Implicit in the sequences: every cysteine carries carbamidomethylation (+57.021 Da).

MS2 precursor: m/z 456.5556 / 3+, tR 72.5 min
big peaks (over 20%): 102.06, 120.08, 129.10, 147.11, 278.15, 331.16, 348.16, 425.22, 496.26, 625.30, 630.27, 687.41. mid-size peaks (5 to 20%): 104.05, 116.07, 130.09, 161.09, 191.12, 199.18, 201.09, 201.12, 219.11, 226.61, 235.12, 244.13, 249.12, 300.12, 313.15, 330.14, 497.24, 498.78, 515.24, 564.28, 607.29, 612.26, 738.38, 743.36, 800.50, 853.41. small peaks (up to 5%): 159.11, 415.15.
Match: KSDPSDIEAFMK
ID confidence: firm, 99%
Not ruled out: none in contention
Calculated monoisotopic mass: 1366.6439 Da | Precursor error: +0.8 ppm | Bond coverage: 8 of 11 | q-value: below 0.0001 | Species: Nematostella vectensis | Measured neutral mass: 1366.645 Da | Residues the ladder does not order: K1-D3, P4-S5
Ion assignments:
imm(E) 102.06
imm(M) 104.05
imm(F) 120.08
y1-H2O 129.10
y1-NH3 130.09
y1 147.11
internal-AF-CO 191.12
internal-EA 201.09
internal-AF 219.11
b5-H2O++ 249.12
y2 278.15
internal-SDP 300.12
internal-EAF-H2O 330.14
b3 331.16
internal-EAF 348.16
internal-DPSD 415.15
y3 425.22
y4 496.26
b5-H2O 497.24
b5 515.24
y5-H2O 607.29
b6-H2O 612.26
y5 625.30
b6 630.27
y6 738.38
b7 743.36
y7 853.41

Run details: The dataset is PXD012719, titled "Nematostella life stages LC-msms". Organism of origin: Nematostella vectensis. Cleavage enzyme: trypsin. Instrument: Q Exactive; fragmentation: HCD.